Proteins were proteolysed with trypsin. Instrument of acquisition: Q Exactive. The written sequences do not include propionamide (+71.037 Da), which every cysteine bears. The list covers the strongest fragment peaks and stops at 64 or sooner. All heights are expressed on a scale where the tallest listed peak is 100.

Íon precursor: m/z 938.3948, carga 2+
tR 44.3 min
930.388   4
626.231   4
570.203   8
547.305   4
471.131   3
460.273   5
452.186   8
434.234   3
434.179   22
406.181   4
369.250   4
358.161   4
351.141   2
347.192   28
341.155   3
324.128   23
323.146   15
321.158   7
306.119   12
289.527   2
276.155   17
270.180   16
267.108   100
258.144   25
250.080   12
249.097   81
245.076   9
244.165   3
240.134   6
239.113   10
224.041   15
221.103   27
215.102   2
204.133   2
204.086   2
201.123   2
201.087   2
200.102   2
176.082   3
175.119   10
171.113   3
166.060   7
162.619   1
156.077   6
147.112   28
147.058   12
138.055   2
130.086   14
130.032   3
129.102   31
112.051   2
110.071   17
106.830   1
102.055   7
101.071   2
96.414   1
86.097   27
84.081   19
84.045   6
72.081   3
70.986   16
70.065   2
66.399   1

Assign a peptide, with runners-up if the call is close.
EHGQCADVDECSLAEK [99%]

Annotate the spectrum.
147.11 = y1, 276.16 = y2, 347.19 = y3, 460.27 = y4, 547.31 = y5, 267.11 = b2, 324.13 = b3, 452.19 = b4, 626.23 = b5, 129.10 = y1-H2O, 130.09 = y1-NH3, 258.14 = y2-H2O, 249.10 = b2-H2O, 306.12 = b3-H2O, 434.18 = b4-H2O, 102.06 = a1, 239.11 = a2, 201.09 = internal-AE, 201.12 = internal-SL, 215.10 = internal-DV, 245.08 = internal-DE, 323.15 = internal-HGQ, 72.08 = Imm-V, 84.05 = Imm-E-H2O, 84.08 = Imm-K-NH3, 86.10 = Imm-L/I, 101.07 = Imm-Q, 110.07 = Imm-H

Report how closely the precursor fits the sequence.
Theory gives m/z 938.3960; the error is then -1.3 ppm.

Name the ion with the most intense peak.
m/z 267.108 corresponds to b2, i.e. the first 2 residues (EH), charge 1+.